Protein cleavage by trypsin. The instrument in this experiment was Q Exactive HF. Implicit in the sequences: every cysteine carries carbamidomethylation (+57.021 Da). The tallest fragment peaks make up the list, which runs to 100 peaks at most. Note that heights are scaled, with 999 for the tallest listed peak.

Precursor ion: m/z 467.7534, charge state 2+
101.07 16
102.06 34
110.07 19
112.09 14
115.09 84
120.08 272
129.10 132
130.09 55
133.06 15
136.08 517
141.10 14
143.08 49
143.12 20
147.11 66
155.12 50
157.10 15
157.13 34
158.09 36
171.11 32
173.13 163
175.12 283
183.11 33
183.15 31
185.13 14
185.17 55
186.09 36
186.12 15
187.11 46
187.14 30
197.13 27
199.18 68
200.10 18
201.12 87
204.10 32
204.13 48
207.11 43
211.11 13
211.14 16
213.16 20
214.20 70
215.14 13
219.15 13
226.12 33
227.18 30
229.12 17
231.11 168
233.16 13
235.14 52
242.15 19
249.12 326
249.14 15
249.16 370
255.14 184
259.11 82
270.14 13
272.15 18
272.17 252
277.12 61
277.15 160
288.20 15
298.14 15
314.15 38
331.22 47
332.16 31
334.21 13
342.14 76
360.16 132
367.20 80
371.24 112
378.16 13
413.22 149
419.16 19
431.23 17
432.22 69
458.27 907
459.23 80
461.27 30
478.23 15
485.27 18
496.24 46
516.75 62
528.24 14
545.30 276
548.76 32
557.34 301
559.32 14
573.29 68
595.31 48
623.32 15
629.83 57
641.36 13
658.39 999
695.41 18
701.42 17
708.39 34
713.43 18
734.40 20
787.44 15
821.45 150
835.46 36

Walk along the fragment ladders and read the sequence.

The precursor at m/z 467.7534 with charge 2+ has a neutral mass of 933.492 Da.

y ladder from the C-terminus, baseline water + proton = 19.018:
y1 175.12: +156.10 = R
y2 272.17: +97.05 = P
y3 371.24: +99.07 = V
y4 458.27: +87.03 = S
y5 557.34: +99.07 = V
y6 658.39: +101.05 = T
From the final y ion to the whole peptide (MH+): 276.11 = a gap that fits E + F (order open)

b-ion ladder, read starting at the N-terminus, from a single proton (1.007):
b2 277.12: +276.11 = a gap that fits E + F (order open)
b3 378.16: +101.04 = T

So far the sequence reads [276.11]TVSVPR, with masses in place of the unread parts.

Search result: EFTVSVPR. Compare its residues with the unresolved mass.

Gap 276.11 -> EF (276.111)
Total: 933.492 Da calculated, 933.492 Da from the precursor.

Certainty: 99%
Interpreted peaks: a1 at 102.06 | imm R-NH3 at 112.09 | imm F at 120.08 | y1-NH3 at 158.09 | internal TV-CO at 173.13 | y1 at 175.12 | internal TV-H2O at 183.11 | internal VS at 187.11 | internal VP at 197.13 | internal TV at 201.12 | a2 at 249.12 | y2-NH3 at 255.14 | b2-H2O at 259.11 | y2 at 272.17 | b2 at 277.12 | b3-H2O at 360.16 | y3 at 371.24 | b3 at 378.16 | y4 at 458.27 | y5 at 557.34 | y6-NH3 at 641.36 | y6 at 658.39